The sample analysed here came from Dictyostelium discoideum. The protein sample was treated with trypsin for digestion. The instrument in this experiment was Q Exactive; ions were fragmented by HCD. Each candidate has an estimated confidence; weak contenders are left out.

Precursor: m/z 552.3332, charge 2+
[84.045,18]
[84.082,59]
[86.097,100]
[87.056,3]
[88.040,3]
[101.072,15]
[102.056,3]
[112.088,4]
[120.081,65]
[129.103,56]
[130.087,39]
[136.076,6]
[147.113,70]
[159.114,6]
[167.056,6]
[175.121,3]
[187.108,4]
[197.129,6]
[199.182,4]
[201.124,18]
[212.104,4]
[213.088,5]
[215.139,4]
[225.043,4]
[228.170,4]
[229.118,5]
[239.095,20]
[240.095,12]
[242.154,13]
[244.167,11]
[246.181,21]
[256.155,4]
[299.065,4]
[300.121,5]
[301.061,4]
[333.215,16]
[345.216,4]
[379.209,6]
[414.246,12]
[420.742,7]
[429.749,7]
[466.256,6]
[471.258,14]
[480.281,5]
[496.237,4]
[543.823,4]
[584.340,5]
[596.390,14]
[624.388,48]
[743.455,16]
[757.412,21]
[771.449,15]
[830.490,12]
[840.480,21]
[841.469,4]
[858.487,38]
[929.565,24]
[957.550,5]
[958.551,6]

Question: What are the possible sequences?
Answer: RIGSPLFSVK 99%

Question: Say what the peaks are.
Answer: imm(K-NH3) = 84.082 | imm(L/I) = 86.097 | imm(R-NH3) = 112.088 | imm(F) = 120.081 | y1-H2O = 129.103 | y1-NH3 = 130.087 | y1 = 147.113 | int(SV-CO) = 159.114 | int(SV) = 187.108 | y2-H2O = 228.170 | y2 = 246.181 | b5++ = 256.155 | y3 = 333.215 | b4 = 414.246 | b8-H2O++ = 420.742 | b8++ = 429.749 | y4 = 480.281 | p-NH3++ = 543.823 | a6 = 596.390 | b6 = 624.388 | a7 = 743.455 | b7 = 771.449 | a8 = 830.490 | b8-H2O = 840.480 | b8-NH3 = 841.469 | b8 = 858.487 | a9 = 929.565 | b9 = 957.550 | b9 isotope = 958.551